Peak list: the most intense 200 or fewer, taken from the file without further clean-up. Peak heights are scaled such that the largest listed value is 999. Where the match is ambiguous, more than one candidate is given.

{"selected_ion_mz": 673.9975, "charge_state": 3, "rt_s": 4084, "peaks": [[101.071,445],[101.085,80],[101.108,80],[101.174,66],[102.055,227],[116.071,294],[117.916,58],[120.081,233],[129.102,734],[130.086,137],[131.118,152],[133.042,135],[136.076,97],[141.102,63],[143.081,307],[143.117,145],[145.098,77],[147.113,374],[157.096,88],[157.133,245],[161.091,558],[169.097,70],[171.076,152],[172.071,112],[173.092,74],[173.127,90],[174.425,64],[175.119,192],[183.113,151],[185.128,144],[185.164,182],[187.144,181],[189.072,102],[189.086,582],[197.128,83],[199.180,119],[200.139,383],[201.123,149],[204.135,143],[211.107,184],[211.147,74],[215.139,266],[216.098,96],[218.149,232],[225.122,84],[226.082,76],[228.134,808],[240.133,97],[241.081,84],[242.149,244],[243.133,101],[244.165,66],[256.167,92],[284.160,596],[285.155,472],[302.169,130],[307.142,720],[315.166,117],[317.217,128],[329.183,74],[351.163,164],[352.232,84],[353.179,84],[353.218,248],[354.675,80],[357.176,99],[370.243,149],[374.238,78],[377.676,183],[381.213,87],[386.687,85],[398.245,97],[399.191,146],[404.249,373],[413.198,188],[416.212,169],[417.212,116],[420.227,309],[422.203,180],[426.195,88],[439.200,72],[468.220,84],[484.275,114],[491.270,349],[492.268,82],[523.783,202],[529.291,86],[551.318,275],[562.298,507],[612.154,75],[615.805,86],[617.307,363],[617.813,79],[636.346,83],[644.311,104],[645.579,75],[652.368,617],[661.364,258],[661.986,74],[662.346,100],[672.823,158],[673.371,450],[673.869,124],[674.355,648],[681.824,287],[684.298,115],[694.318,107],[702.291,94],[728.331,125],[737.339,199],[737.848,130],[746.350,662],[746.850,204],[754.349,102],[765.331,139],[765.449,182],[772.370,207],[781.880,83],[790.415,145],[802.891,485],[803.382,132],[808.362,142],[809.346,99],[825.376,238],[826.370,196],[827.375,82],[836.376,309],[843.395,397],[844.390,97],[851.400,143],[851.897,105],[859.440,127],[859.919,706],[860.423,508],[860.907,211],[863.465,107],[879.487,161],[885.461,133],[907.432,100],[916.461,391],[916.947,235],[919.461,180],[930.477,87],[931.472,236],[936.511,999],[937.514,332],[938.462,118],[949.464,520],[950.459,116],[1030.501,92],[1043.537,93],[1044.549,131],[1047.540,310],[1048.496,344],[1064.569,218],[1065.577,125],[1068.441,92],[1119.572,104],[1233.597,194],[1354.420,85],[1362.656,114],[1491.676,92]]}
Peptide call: STLNIEEGKEEEVAALC[Carbamidomethyl]K (confidence 0.90)
Mods: carbamidomethylation on C17
Molecular formula: C84H142N22O33S
Monoisotopic mass: 2018.9830 Da
Precursor mass error: -6.1 ppm
Intensity explained: 38%
Protein match: ABM domain-containing protein (AXG93_4003s1210, A0A176W995)
Position in protein: 100-117
Taxon: Marchantia polymorpha
Precursor neutral mass: 2018.971 Da
Cleavage: one end was not made by the enzyme
Order taken from the database: S1-T2, G8-K9
Identified fragments: 147.11 y1, 307.14 y2, 420.23 y3, 491.27 y4, 562.30 y5, 661.36 y6, 790.42 y7, 919.46 y8, 1048.50 y9, 1233.60 y11, 617.31 y11++, 1362.66 y12, 681.82 y12++, 1491.68 y13, 746.35 y13++, 802.89 y14++, 859.92 y15++, 916.46 y16++, 189.09 b2, 302.17 b3, 416.21 b4, 529.29 b5, 615.81 b11++, 129.10 y1-H2O, 130.09 y1-NH3, 1030.50 y9-H2O, 737.34 y13-H2O++, 851.40 y15-NH3++, 171.08 b2-H2O, 284.16 b3-H2O, 399.19 b4-NH3, 161.09 a2, 242.15 internal VAA, 256.17 internal AAL, 315.17 internal EGK, 329.18 internal TLN, 357.18 internal NIE, 101.11 imm. K, 102.06 imm. E, 133.04 imm. C(cam), 492.27 y4 isotope, 617.81 y11++ isotope, 746.85 y13++ isotope, 851.90 y15-NH3++ isotope, 860.42 y15++ isotope

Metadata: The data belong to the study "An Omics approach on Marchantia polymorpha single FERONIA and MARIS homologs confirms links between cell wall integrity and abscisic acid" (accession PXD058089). The material is from Marchantia polymorpha. The sample: run type: fraction series; material: thallus with rhizoids; pooled conditions: Tak-1, Tak-2, Mpfer-1, Mpmri-1; extract: strong cation exchange fractionation; fraction: SCX fraction 6. The digesting enzyme was trypsin. Note that the data were acquired on Q Exactive Plus with HCD fragmentation.